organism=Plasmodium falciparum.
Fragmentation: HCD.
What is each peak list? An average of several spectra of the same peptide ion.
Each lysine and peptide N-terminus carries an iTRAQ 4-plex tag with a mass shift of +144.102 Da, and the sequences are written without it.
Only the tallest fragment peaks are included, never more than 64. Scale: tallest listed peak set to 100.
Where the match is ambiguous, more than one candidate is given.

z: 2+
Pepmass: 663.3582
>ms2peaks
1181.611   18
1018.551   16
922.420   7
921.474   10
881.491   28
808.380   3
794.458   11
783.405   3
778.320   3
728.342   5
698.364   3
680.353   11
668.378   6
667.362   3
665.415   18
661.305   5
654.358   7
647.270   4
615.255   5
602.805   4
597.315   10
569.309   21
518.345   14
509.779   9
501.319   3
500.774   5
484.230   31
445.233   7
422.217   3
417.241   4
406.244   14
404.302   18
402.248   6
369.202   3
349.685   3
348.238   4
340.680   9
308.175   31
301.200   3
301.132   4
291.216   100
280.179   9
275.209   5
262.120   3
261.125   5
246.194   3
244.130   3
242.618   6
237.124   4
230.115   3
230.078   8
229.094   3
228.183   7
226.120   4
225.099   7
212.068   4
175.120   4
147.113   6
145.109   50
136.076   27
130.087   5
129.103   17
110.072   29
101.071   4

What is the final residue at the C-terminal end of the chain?
Lysine, i.e. K.

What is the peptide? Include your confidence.
1) YHSEFNIK | 99%

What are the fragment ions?
291.216 y1; 404.302 y2; 518.345 y3; 665.415 y4; 794.458 y5; 881.491 y6; 1018.551 y7; 509.779 y7^2; 308.175 b1; 445.233 b2; 661.305 b4; 808.380 b5; 922.420 b6; 501.319 y3-NH3; 500.774 y7-H2O^2; 280.179 a1; 417.241 a2; 654.358 precursor-H2O^2; 225.099 internal HS; 262.120 internal FN; 110.072 imm(H); 136.076 imm(Y); 145.109 tag ion